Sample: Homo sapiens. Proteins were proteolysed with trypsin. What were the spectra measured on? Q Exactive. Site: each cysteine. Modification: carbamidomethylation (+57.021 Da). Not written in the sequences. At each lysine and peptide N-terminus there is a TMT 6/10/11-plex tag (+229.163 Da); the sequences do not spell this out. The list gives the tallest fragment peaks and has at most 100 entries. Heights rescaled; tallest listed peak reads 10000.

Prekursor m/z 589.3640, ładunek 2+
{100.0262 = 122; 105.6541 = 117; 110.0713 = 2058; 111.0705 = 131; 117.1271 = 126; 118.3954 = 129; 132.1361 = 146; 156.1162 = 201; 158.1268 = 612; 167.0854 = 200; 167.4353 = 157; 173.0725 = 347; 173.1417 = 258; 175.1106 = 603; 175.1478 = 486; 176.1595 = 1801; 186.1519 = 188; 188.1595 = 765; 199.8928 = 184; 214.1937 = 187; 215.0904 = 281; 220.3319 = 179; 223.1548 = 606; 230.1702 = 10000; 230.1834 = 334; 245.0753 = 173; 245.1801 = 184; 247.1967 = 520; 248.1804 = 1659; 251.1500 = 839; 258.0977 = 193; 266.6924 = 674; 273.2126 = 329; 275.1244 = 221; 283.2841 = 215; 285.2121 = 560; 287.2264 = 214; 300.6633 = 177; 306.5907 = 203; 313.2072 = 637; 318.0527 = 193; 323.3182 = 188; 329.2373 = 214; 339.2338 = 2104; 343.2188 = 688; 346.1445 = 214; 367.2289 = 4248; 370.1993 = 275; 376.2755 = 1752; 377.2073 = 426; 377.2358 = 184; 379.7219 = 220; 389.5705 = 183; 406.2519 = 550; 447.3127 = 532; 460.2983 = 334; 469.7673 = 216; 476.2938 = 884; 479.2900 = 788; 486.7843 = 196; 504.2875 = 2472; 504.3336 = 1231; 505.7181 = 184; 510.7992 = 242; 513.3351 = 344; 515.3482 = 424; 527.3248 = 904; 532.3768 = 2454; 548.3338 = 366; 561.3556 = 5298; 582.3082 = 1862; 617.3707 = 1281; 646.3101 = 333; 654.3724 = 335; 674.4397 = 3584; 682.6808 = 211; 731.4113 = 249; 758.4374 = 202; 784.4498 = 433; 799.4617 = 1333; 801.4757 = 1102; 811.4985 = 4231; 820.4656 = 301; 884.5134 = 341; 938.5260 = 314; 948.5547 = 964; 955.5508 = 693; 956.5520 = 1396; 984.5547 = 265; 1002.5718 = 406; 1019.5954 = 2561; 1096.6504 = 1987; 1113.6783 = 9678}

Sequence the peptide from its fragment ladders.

Given a precursor m/z of 589.3640 and a charge of 2+, the neutral mass equals 1176.713 Da.

Take water plus a proton (19.018) as the start and read the y series from the C-terminus:
y1 376.2755: +357.2577 = K(+229.16)
y2 447.3127: +71.0372 = A
y3 504.3336: +57.0209 = G
y4 561.3556: +57.0220 = G
y5 674.4397: +113.0841 = L/I
y6 811.4985: +137.0588 = H
From: last y ion; to: whole peptide (MH+); difference: 366.22 = H with the terminal +229.16

b series, N-terminal residue first, counted from a proton (1.007):
b1 367.2289: +366.2216 = H with the terminal +229.16
b2 504.2875: +137.0586 = H
b3 617.3707: +113.0832 = L/I
b? 731.4113: +114.0406 = possibly N, or G + G
End of the b ladder to MH+ - H2O: 428.30 = tentatively A + K(+229.16), order unknown

Spectrum assigned to HHLGGAK (calc. 1176.713 Da). The masses do not tell L from I, so that choice is not read from the ladders.

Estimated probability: 99%
Interpreted peaks:
376.2755	y1
447.3127	y2
504.3336	y3
561.3556	y4
674.4397	y5
811.4985	y6
406.2519	y6(2+)
367.2289	b1
504.2875	b2
617.3707	b3
731.4113	b5
339.2338	a1
476.2938	a2
110.0713	H immonium
230.1702	tag ion